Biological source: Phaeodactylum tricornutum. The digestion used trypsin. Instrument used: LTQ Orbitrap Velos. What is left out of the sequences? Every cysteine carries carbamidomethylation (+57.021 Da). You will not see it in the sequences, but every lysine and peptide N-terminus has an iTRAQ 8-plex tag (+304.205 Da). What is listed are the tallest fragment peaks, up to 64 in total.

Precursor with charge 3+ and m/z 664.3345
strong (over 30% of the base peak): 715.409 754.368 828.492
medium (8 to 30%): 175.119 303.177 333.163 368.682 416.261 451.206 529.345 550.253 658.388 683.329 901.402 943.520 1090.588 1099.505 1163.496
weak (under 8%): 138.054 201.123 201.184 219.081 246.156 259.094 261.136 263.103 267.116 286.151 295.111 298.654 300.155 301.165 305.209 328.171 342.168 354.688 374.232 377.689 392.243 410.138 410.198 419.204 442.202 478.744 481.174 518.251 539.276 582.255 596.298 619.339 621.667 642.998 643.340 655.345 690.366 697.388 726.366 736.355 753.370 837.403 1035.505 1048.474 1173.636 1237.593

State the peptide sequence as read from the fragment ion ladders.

At charge 3+, a precursor m/z of 664.3345 gives a neutral mass of 1989.982 Da.

y ions: C-terminus first, starting mass water plus a proton (19.018):
y1 175.119: +156.101 = R
y2 246.156: +71.037 = A
y3 303.177: +57.021 = G
y4 416.261: +113.084 = L/I
y5 529.345: +113.084 = L/I
y6 658.388: +129.043 = E
y7 715.409: +57.021 = G
y8 828.492: +113.083 = L/I
y9 943.520: +115.028 = D
y10 1090.588: +147.068 = F
Final y -> MH+: 900.40 = residues not identified by this step

Beginning at a proton (1.007), read the b ions from the N-terminus:
b1 392.243: +391.236 = S with the terminal +304.21
b2 539.276: +147.033 = M(+15.99)
b3 596.298: +57.022 = G
b4 683.329: +87.031 = S
b5 754.368: +71.039 = A
b6 901.402: +147.034 = M(+15.99)
b7 1048.474: +147.072 = F
b8 1163.496: +115.022 = D

Peptide: SM(ox)GSAM(ox)FDIGELLGAR | calculated mass: 1989.981 Da. The mass differences alone cannot distinguish L from I.

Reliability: 0.99
Peaks accounted for:
- y1, 175.12
- int. AM(ox), 219.08
- y2, 246.16
- int. FD, 263.10
- int. M(ox)F-CO, 267.12
- y3-NH3, 286.15
- int. M(ox)F, 295.11
- int. IGE, 300.16
- y3, 303.18
- b1, 392.24
- int. M(ox)FD, 410.14
- y4, 416.26
- int. AM(ox)FD, 481.17
- y5, 529.35
- b2, 539.28
- b3, 596.30
- b4-CH4SO, 619.34
- prec-CH4SO+++, 643.00
- y6, 658.39
- b4, 683.33
- y7, 715.41
- b5-H2O, 736.36
- b5, 754.37
- y8, 828.49
- b6-CH4SO, 837.40
- b6, 901.40
- y9, 943.52
- b7, 1048.47
- y10, 1090.59
- b8-CH4SO, 1099.51
- b8, 1163.50